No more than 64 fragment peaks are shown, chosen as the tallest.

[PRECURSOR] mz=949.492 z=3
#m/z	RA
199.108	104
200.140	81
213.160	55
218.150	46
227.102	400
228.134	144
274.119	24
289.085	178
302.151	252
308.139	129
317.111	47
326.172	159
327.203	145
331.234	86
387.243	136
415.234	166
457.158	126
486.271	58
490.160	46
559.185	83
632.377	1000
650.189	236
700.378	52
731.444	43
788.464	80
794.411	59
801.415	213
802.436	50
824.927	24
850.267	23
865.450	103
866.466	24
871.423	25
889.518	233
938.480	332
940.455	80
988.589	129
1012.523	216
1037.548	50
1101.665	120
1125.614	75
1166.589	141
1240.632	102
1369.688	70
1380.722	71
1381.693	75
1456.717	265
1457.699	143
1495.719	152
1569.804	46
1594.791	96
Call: (+42.01)-MDSNC(+57.02)IQFLHDKTILVTGVPGFLAK (prob. 90%)
Mods: acetylation on the N-terminus and carbamidomethylation on C5
Cleavages seen: 11 of 24
Observed mass: 2845.454 Da
Assignments:
m/z 218.150: y2
m/z 331.234: y3
m/z 632.377: y6
m/z 731.444: y7
m/z 788.464: y8
m/z 889.518: y9
m/z 988.589: y10
m/z 1101.665: y11
m/z 289.085: b2
m/z 490.160: b4
m/z 650.189: b5
m/z 200.140: y2-H2O
m/z 302.151: internal PGF
m/z 317.111: internal DSN
m/z 415.234: internal PGFL
m/z 486.271: internal PGFLA

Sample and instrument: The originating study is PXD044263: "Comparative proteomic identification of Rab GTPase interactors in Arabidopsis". Organism of origin: Arabidopsis thaliana. The sample: strain: Col-0; material: roots; treatment: naphthyl acetic acid; dose: 5 µM; time: 3 days after treatment (17 days growth); medium: 0.3x Murashige and Skoog, 1% sucrose, liquid; extract: anti-GFP co-immunoprecipitation of crosslinked microsomes. Peptides were generated by digestion with trypsin. Recorded on Q Exactive.